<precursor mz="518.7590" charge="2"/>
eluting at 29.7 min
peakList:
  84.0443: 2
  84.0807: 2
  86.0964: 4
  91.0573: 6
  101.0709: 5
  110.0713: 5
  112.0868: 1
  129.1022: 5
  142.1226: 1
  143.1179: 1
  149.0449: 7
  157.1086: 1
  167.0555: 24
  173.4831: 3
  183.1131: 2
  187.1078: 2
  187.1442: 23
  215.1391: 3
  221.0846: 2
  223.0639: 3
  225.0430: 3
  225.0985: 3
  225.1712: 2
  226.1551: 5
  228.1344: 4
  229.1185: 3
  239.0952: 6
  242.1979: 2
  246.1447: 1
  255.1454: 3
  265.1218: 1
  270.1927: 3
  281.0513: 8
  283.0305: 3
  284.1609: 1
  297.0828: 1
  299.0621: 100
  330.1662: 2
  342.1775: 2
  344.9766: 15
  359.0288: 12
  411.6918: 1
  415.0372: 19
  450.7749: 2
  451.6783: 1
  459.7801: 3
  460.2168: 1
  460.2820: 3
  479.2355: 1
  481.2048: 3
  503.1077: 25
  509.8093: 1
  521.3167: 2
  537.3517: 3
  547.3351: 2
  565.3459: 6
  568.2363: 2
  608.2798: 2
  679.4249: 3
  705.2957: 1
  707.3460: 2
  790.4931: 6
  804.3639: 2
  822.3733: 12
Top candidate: TIDVEHSHV
ID confidence: secure, 99%
PTMs: none
Calculated monoisotopic mass: 1035.4985 Da
Matched intensity: 17%
Backbone bonds with an ion: 7 of 8
Observed mass: 1035.503 Da
Residues the ladder does not order: T1-I2
Annotated peaks: imm(E-18) at 84.0443, imm(L/I) at 86.0964, imm(H) at 110.0713, a2 at 187.1442, b2 at 215.1391, y2 at 255.1454, b3 at 330.1662, y3 at 342.1775, y7^2+ at 411.6918, b8^2+ at 460.2168, y4 at 479.2355, y5 at 608.2798, y6 at 707.3460, y7-18 at 804.3639, y7 at 822.3733

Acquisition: The sample comes from Homo sapiens. Experimental condition: run type: fraction series; strain: SK-N-MC expressing HLA-A*02:01; material: cells; health: Ewing sarcoma; treatment: interferon gamma; dose: 100 IU/mL; time: 24 h; extract: HLA class I peptides (bb7.2 immunoprecipitation); fraction: 2. A protease was not used on the sample before the peptides were measured. Which instrument and fragmentation? Orbitrap Fusion and HCD.